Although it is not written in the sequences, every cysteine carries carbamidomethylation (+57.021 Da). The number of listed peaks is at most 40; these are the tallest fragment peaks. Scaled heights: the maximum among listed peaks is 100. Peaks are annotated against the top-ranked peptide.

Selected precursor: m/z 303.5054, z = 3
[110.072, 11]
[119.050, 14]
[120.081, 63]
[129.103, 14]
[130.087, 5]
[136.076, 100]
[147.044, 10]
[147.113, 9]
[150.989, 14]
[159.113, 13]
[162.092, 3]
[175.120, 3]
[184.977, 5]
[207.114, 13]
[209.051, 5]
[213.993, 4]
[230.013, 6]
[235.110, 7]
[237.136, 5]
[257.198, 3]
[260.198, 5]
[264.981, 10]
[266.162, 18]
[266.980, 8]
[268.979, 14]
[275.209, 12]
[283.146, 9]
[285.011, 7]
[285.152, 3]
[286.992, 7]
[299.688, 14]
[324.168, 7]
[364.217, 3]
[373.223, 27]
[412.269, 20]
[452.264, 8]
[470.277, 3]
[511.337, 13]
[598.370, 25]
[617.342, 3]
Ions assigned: 136.076 is Y immonium, 120.081 is F immonium, 373.223 is y6 2+, 598.370 is y5, 412.269 is y3, 266.162 is int. HK, 129.103 is y1-H2O, 299.688 is y5 2+, 207.114 is int. FS-CO, 511.337 is y4, 275.209 is y2, 110.072 is H immonium, 283.146 is a2, 147.113 is y1, 452.264 is int. SVHK, 324.168 is int. SVH, 235.110 is int. FS, 237.136 is int. VH, 130.087 is y1-NH3, 364.217 is y6-H2O 2+, 257.198 is y2-H2O
Possible identities:
* YFSVHKK (prob. 99%)
Elemental formula: C44H65N11O10
Bonds covered: 6 of 6
Protein: Neurotrophin receptor-interacting factor homolog (ZNF274, Q96GC6)
Residues: 521-527
Order taken from the database: none

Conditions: Taxonomy: Homo sapiens. The protease used was trypsin. Fragmentation mode: HCD.